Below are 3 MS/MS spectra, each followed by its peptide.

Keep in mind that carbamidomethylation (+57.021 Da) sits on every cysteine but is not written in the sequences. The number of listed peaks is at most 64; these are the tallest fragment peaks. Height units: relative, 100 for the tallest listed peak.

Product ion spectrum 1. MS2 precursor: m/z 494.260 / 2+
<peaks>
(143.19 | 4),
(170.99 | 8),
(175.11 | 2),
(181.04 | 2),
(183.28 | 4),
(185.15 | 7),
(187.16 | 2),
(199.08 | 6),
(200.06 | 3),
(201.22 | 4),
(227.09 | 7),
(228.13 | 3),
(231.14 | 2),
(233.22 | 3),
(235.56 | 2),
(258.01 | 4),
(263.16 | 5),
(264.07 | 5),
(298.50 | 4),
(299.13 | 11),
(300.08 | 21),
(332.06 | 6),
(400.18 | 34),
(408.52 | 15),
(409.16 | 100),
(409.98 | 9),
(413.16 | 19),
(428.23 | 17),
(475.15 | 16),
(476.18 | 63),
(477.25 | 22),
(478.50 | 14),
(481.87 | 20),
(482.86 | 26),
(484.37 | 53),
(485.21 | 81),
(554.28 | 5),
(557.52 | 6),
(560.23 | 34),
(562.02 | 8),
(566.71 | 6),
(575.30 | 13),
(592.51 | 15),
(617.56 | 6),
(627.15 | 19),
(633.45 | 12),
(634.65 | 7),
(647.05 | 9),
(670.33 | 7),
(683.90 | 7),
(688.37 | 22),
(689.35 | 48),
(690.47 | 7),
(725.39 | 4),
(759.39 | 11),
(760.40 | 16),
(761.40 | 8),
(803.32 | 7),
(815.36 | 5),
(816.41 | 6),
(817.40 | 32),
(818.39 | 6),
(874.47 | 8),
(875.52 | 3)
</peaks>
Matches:
1) GLQEFLDR(+10), probability 0.99
From protein: Nuclear pore complex protein Nup155 (NUP155, O75694)
Identified fragments:
m/z 143.19: a2
m/z 170.99: b2
m/z 185.15: y1
m/z 299.13: b3
m/z 300.08: y2
m/z 400.18: y6-18(2+) or a4
m/z 409.16: y6(2+)
m/z 413.16: y3
m/z 428.23: b4
m/z 485.21: parent-18(2+)
m/z 560.23: y4
m/z 575.30: b5
m/z 670.33: b6-18
m/z 688.37: b6
m/z 689.35: y5
m/z 690.47: y5+i
m/z 803.32: b7
m/z 817.40: y6
m/z 818.39: y6+i

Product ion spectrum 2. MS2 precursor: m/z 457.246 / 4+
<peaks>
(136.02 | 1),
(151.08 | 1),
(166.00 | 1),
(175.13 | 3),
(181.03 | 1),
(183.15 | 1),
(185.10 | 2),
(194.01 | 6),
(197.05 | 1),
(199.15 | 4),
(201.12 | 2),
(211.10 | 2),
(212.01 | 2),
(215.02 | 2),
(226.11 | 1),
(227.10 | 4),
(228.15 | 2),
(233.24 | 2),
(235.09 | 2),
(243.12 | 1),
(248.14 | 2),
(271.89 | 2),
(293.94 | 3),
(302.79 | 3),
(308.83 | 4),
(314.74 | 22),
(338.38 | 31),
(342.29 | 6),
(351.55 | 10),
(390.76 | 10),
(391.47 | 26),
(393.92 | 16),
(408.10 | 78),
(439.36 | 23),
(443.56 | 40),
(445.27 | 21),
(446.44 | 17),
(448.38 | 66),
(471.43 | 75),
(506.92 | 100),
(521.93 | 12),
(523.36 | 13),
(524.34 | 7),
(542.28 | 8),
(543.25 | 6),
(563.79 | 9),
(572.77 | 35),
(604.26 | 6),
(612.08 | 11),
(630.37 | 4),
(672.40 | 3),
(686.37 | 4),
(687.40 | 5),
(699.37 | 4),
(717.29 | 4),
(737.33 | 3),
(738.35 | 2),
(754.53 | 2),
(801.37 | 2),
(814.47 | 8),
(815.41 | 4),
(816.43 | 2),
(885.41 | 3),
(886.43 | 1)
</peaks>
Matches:
1) TTHYTPLACGSNPLK(+4)R(+6), probability 0.99
From protein: H/ACA ribonucleoprotein complex subunit DKC1 (DKC1, O60832)
Identified fragments:
m/z 175.13: a2
m/z 302.79: b5(2+)
m/z 314.74: y8(3+)
m/z 338.38: y9(3+)
m/z 351.55: b6(2+)
m/z 391.47: y7(2+)
m/z 443.56: b8(2+)
m/z 471.43: y8(2+)
m/z 506.92: y9(2+)
m/z 523.36: y4 or b9(2+)
m/z 542.28: y14(3+)
m/z 563.79: y10(2+)
m/z 604.26: b5
m/z 612.08: y11(2+)
m/z 814.47: b7
m/z 815.41: b7+i
m/z 885.41: b8
m/z 886.43: b8+i

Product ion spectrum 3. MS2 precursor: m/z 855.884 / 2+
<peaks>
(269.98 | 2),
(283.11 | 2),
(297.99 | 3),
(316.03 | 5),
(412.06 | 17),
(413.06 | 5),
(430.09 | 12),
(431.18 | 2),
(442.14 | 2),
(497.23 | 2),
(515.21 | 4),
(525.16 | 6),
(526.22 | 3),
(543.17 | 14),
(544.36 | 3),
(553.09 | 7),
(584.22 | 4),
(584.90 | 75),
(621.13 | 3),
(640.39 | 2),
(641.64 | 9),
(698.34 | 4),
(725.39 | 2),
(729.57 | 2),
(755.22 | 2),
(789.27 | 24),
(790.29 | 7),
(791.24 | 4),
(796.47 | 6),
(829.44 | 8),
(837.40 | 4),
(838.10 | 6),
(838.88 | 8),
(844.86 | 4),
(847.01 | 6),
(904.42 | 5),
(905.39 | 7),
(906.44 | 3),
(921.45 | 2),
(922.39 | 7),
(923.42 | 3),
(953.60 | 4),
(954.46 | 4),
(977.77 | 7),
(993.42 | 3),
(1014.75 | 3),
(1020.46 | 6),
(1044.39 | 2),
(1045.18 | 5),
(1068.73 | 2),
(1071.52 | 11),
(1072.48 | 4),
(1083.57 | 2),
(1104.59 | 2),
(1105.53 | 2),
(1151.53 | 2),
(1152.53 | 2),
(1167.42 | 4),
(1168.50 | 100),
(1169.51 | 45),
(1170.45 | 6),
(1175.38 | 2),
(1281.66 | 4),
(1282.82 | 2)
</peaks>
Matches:
1) EWNLPPNAPACM(ox)ER(+10), probability 0.99
From protein: Methylosome protein WDR77 (WDR77, Q9BQA1)
Identified fragments:
m/z 297.99: b2-18
m/z 316.03: b2
m/z 412.06: b3-18
m/z 430.09: b3
m/z 431.18: b3+i
m/z 515.21: a4
m/z 525.16: b4-18
m/z 543.17: b4
m/z 544.36: b4+i
m/z 584.90: y10(2+)
m/z 621.13: y4
m/z 640.39: b5
m/z 641.64: y11(2+)
m/z 698.34: y12(2+)
m/z 789.27: y6
m/z 790.29: y6+i
m/z 904.42: b8-18
m/z 905.39: b8-17
m/z 906.44: b8-17+i
m/z 922.39: b8
m/z 923.42: b8+i
m/z 1071.52: y9
m/z 1151.53: y10-17
m/z 1168.50: y10
m/z 1169.51: y10+i
m/z 1281.66: y11
m/z 1282.82: y11+i

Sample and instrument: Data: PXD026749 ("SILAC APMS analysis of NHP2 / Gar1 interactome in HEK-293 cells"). Species of origin: Homo sapiens. Triple SILAC (K0R0 control, K4R6 GFP-NHP2, K8R10 GFP-GAR1) HEK293 Flp-In T-REx cells; GFP-Trap IP, pooled beads, SDS elution, SDS-PAGE, 10 gel slices, in-gel trypsin digestion; nanoLC-MS/MS on LTQ Orbitrap Elite with CID ion-trap MS/MS. The peptides come from proteins digested with trypsin. Source instrument: LTQ Orbitrap Elite. Fragments were measured at unit resolution, so match them within 0.5 m/z.